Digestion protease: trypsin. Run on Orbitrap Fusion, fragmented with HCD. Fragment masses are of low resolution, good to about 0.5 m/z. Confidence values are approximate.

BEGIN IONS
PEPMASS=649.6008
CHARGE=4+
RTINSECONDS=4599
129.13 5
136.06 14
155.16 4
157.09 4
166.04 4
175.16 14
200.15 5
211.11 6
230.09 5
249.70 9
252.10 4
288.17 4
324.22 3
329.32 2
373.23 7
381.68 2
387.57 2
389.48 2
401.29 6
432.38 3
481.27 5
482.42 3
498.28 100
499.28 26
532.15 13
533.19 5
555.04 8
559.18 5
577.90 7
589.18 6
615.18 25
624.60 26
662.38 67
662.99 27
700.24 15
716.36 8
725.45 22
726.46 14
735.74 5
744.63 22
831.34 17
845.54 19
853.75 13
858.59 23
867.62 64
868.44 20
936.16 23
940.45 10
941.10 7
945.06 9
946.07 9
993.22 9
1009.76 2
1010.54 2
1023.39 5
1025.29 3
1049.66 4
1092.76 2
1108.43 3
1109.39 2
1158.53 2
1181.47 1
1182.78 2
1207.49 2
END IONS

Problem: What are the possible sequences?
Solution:
1. RMEDALDNYVIRGVTHNIPLLR: almost certain

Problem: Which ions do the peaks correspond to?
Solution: 129.13 is a1, 136.06 is imm Y, 157.09 is y1-H2O, 175.16 is y1, 249.70 is y4++, 401.29 is y3, 481.27 is y4-NH3, 498.28 is y4, 499.28 is y4 iso1, 532.15 is b4, 533.19 is b4 iso1, 624.60 is b16+++, 662.38 is b17+++, 700.24 is b18+++, 716.36 is b6, 725.45 is y6, 744.63 is y13++, 831.34 is b7, 845.54 is y7-NH3, 858.59 is b15-H2O++, 867.62 is b15++, 936.16 is b16++, 940.45 is y16++, 993.22 is b17++, 1049.66 is b18++, 1108.43 is b9, 1109.39 is b9 iso1, 1207.49 is b10

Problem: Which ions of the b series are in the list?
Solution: b4, b6, b7, b9, b10, b15, b16, b17 and b18.